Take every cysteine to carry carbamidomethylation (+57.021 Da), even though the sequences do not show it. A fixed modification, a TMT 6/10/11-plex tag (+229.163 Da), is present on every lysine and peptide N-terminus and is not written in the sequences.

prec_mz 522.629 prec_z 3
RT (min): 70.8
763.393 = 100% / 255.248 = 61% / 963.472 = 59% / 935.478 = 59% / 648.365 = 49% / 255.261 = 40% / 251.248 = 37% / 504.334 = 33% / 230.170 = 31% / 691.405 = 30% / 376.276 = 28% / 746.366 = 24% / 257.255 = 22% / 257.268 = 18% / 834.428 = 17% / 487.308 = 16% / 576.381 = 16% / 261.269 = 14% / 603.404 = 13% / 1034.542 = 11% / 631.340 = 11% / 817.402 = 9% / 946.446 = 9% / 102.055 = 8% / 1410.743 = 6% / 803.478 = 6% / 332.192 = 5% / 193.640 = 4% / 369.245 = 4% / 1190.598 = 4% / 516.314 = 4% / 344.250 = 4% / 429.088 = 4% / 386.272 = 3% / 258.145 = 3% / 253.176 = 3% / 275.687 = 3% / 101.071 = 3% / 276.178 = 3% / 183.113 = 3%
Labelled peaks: imm(Q) = 101.071; imm(E) = 102.055; b1^2 = 193.640; cleaved tag = 230.170; y1 = 376.276; b1 = 386.272; y2-NH3 = 487.308; y2 = 504.334; b2-NH3 = 516.314; y3 = 603.404; b3-NH3 = 631.340; b3 = 648.365; b4-NH3 = 746.366; b4 = 763.393; y5 = 803.478; b5-NH3 = 817.402; b5 = 834.428; a6 = 935.478; b6-NH3 = 946.446; b6 = 963.472; b8 = 1190.598
Suggested sequence: RFDDAEVQK (confidence 99%)
Molecular formula: C63[13C]8H114N16[15N]2O21; Share of listed intensity explained: 63%; Bond coverage: 7 of 8; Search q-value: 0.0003; Measured neutral mass: 1564.865 Da

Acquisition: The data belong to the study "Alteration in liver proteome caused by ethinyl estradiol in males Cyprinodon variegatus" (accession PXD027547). This one is from Cyprinodon variegatus. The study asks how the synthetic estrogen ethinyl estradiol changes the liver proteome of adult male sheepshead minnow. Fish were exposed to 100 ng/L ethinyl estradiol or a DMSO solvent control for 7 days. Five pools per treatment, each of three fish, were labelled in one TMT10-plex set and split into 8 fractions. Experimental condition: run type: fraction series; material: liver; sex: male; TMT mix: 5 ethinyl estradiol 100 ng/L pools and 5 solvent control (DMSO) pools; time: 7 days exposure. The proteins had been digested by trypsin. MS/MS acquired on LTQ Orbitrap Elite.